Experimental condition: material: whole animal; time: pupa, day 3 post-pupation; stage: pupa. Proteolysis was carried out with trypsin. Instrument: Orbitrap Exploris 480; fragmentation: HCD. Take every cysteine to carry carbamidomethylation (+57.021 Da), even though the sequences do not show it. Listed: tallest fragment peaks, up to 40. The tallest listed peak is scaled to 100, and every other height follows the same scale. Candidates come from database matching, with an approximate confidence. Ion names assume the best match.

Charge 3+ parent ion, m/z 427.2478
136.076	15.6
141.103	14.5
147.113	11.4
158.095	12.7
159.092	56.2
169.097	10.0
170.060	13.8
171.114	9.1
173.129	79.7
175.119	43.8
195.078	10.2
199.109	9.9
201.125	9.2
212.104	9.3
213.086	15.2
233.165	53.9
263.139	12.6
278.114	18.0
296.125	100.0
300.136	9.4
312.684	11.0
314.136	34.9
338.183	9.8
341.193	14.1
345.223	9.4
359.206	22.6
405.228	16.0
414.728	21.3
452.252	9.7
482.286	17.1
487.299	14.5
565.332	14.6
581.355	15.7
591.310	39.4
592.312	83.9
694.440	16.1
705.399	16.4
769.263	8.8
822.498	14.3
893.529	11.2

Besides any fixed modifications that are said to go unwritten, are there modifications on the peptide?
No, there is none to report.

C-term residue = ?
Arginine, R.

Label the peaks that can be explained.
175.119 -> y1 +R, 345.223 -> y3 +GI, 482.286 -> y4 +H, 581.355 -> y5 +V, 694.440 -> y6 +L, 822.498 -> y7 +Q, 893.529 -> y8 +A, 201.125 -> b2 +SI, 158.095 -> y1-NH3, 173.129 -> a2, 359.206 -> a3, 159.092 -> imm W

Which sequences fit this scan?
SIWAQLVHGIR
Assignment confidence: high